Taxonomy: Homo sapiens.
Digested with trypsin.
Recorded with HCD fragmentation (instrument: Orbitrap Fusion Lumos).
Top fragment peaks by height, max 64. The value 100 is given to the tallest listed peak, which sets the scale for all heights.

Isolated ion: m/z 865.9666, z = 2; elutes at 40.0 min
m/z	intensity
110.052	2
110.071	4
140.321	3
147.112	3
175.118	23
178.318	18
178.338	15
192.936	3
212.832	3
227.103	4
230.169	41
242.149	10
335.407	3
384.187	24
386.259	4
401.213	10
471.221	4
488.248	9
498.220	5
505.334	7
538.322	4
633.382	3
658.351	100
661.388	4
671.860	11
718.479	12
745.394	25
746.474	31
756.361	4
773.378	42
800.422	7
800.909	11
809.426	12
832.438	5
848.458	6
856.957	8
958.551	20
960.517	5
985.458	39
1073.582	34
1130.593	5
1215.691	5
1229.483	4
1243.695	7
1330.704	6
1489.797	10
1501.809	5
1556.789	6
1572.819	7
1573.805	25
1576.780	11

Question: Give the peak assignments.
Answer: y1 at 175.118, y3 at 401.213, y4 at 488.248, y6 at 658.351, y7 at 773.378, y9 at 985.458, y10^2 at 671.860, y11^2 at 745.394, y12^2 at 809.426, b2 at 242.149, b4 at 746.474, b6 at 958.551, b7 at 1073.582, b8 at 1130.593, b9 at 1243.695, y3-NH3 at 384.187, y4-NH3 at 471.221, y12-H2O^2 at 800.422, y12-NH3^2 at 800.909, a4 at 718.479, a9 at 1215.691, precursor-H2O^2 at 856.957, internal PE at 227.103, internal PDDGI at 498.220, internal FK(tmt) at 505.334, tag ion at 230.169

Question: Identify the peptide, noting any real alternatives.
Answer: IQFK(tmt)PDDGISPER
Confidence in the match: 99%
Also possible: n/a

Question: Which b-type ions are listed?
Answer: b2, b4, b6, b7, b8 and b9.

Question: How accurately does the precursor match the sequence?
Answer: theoretical_mz=865.9674; error=-0.9 ppm.

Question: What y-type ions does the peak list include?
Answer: y1, y3, y4, y6, y7, y9, y10, y11 and y12.

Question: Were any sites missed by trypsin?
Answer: Count: 0.